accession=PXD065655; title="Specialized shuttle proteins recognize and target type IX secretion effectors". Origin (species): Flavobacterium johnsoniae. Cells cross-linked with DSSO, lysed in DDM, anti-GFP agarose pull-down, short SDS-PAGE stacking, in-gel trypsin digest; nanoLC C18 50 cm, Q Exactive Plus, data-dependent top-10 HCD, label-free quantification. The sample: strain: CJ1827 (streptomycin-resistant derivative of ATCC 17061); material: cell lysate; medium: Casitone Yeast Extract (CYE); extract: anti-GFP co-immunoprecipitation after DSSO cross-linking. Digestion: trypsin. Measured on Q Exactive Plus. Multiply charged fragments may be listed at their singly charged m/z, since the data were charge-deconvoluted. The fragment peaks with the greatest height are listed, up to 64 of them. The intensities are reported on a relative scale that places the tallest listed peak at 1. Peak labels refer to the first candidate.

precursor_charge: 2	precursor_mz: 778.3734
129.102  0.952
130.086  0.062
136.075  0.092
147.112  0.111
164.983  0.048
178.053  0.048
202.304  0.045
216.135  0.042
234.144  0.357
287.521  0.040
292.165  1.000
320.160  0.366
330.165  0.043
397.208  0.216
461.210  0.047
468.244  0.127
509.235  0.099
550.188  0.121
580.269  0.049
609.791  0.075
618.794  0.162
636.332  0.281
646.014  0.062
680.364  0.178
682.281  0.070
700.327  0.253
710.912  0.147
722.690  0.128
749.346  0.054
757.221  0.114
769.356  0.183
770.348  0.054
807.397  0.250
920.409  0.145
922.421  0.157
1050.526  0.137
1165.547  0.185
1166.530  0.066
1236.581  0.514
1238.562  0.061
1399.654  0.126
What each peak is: 147.112 [y1] | 234.144 [y2] | 397.208 [y3] | 468.244 [y4] | 636.332 [y6] | 807.397 [y8] | 922.421 [y9] | 1050.526 [y10] | 1165.547 [y11] | 1236.581 [y12] | 618.794 [y12^2] | 1399.654 [y13] | 700.327 [y13^2] | 320.160 [b2] | 749.346 [b6] | 920.409 [b8] | 509.235 [b9^2] | 580.269 [b11^2] | 130.086 [y1-NH3] | 216.135 [y2-H2O] | 609.791 [y12-H2O^2] | 129.102 [a1] | 292.165 [a2] | 136.075 [imm. Y]
Putative peptide: [Carbamidomethyl]-VYADKDGNPAAYSK
Probability: 70%
Alternative assignments: other (30%)
Measured neutral mass: 1554.732 Da